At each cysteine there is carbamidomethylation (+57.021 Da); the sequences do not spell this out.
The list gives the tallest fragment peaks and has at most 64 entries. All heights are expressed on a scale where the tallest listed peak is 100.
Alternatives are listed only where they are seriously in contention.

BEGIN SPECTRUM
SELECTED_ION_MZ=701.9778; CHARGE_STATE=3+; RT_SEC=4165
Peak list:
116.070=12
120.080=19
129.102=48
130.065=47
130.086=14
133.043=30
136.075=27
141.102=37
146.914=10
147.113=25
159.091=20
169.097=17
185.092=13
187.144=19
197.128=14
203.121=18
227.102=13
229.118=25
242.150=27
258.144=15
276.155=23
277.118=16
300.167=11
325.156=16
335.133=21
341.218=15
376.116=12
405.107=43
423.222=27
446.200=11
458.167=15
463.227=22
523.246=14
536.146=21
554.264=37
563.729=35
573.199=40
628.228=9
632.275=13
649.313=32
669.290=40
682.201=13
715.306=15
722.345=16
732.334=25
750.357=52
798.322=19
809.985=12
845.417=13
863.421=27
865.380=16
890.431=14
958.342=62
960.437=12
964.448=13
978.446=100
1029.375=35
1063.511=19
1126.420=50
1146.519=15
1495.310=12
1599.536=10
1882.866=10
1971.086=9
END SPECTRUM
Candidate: KGNYWTLDPACEDMFEK (very strong, 99%)
Mods: only the fixed ones
Formula: C93H134N22O30S2
Calculated mass: 2102.9078 Da
Bond coverage: 10 of 16
From protein: Forkhead box protein L2 (FOXL2, P58012)
Position in protein: 124-140
Precursor neutral mass: 2102.912 Da
Assignments: [(120.080, "F immonium"), (129.102, "y1-H2O+"), (130.086, "y1-NH3+"), (133.043, "C(cam) immonium"), (136.075, "Y immonium"), (147.113, "y1+"), (159.091, "W immonium"), (169.097, "b2-NH3+"), (258.144, "y2-H2O+"), (276.155, "y2+"), (300.167, "b3+"), (325.156, "b5++"), (335.133, "GNY internal"), (376.116, "EDM internal"), (405.107, "CED internal"), (423.222, "y3+"), (446.200, "b4-NH3+"), (458.167, "PACE internal"), (463.227, "b4+"), (536.146, "CEDM internal"), (554.264, "y4+"), (563.729, "y9++"), (573.199, "PACED internal"), (632.275, "b5-NH3+"), (649.313, "b5+"), (669.290, "y5+"), (750.357, "b6+")]

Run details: Sample from Homo sapiens. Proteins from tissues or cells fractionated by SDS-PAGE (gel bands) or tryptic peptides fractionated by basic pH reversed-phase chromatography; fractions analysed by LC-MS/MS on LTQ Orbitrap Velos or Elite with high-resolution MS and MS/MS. Conditions of this sample: clinical group: histologically normal; time: adult; material: ovary; extract: basic reversed-phase peptide fractionation; method: basic reversed-phase fractionation, LTQ Orbitrap Elite; fraction: 10. The sample was digested using trypsin. Peptides were fragmented with HCD.